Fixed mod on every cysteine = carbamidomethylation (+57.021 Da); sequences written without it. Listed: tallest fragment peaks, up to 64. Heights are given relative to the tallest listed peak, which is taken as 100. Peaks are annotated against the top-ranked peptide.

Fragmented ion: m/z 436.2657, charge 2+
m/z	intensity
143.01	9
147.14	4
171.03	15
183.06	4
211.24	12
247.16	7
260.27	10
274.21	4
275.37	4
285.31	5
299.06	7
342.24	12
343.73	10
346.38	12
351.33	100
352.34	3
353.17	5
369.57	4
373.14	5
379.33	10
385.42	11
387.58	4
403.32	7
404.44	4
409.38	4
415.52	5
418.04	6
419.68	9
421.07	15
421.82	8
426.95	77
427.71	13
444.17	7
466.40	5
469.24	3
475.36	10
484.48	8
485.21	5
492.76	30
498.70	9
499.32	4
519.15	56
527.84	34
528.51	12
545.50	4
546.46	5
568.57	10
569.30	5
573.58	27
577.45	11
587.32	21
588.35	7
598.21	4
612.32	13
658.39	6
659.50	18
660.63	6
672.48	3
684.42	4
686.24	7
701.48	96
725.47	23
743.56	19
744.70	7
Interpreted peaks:
147.14 → y1
260.27 → y2
701.48 → y6
351.33 → y6++
171.03 → b2
499.32 → b5
612.32 → b6
725.47 → b7
684.42 → y6-NH3
426.95 → p-H2O++
Best hit: GIQEALLK, probability 99%
Elemental formula: C39H70N10O12; Theoretical neutral mass: 870.5175 Da; Mass error: -0.7 ppm; Share of listed intensity explained: 39%; Neutral mass: 870.517 Da; Peptide ends: one end was not made by the enzyme; Stretches of unproven order: G1-I2, Q3-A5

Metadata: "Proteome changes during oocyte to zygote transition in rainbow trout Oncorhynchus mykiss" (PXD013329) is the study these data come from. Source organism: Oncorhynchus mykiss. Conditions of this sample: material: egg; extract: 1% SDS lysate, in-gel trypsin digest. Digestion enzyme: trypsin. Fragmentation by CID; spectra measured on LTQ Orbitrap Elite. MS2 resolution: low (0.5 m/z tolerance).